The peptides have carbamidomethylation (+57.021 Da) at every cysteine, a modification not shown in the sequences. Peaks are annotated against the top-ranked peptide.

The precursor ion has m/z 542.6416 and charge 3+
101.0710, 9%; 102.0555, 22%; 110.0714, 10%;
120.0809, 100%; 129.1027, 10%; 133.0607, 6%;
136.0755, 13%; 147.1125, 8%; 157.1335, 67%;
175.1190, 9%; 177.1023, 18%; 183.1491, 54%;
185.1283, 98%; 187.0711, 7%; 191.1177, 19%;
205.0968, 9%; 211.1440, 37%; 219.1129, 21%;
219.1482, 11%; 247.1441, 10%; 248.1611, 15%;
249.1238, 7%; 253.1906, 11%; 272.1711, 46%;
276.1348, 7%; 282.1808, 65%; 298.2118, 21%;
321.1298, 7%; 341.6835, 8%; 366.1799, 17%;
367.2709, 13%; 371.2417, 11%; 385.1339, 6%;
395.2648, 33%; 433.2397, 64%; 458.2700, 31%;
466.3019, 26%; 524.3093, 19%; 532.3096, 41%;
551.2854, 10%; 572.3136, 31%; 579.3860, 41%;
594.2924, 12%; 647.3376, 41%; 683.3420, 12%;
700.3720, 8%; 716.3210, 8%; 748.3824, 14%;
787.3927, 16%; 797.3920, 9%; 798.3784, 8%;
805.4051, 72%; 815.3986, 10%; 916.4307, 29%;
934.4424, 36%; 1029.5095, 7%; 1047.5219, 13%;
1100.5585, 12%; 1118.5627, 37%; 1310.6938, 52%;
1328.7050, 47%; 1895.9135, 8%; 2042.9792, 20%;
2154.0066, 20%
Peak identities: 185.1283 -> b2 | 805.4051 -> y8 | 157.1335 -> a2 | 282.1808 -> int PLA | 433.2397 -> y4 | 183.1491 -> int IP-CO | 1310.6938 -> y13-H2O | 1328.7050 -> y13 | 532.3096 -> y5 | 579.3860 -> b6 | 647.3376 -> y6 | 1118.5627 -> y11 | 211.1440 -> int IP | 934.4424 -> y9 | 395.2648 -> b4 | 916.4307 -> y9-H2O | 102.0555 -> imm(E) | 298.2118 -> b3 | 524.3093 -> int PLALE | 366.1799 -> y7-NH3 2+ | 787.3927 -> y8-H2O | 248.1611 -> y2 | 748.3824 -> y7 | 367.2709 -> a4 | 1047.5219 -> y10 | 1100.5585 -> y11-H2O | 129.1027 -> y1-H2O | 101.0710 -> imm(Q) | 147.1125 -> y1 | 187.0711 -> int EG
Top hit: ALIPLALEGTDVGQTK [near certain]
Chemical formula: C72H124N18O24
Monoisotopic mass: 1624.9036 Da
Matched intensity: 65%
Bonds covered: 13 of 15
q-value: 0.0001
Residues the ladder does not order: A1-L2, G13-Q14

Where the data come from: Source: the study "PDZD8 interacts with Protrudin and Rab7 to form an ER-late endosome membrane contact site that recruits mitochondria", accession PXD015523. Source species: Homo sapiens. Conditions of this sample: strain: HCT116; material: cells; treatment: DSP crosslinking; extract: immunoprecipitation, on-bead tryptic digest. The digestion used trypsin. Run on Q Exactive Plus. These are deconvoluted peaks, so an ion of higher charge, the precursor included, can appear at its 1+ m/z.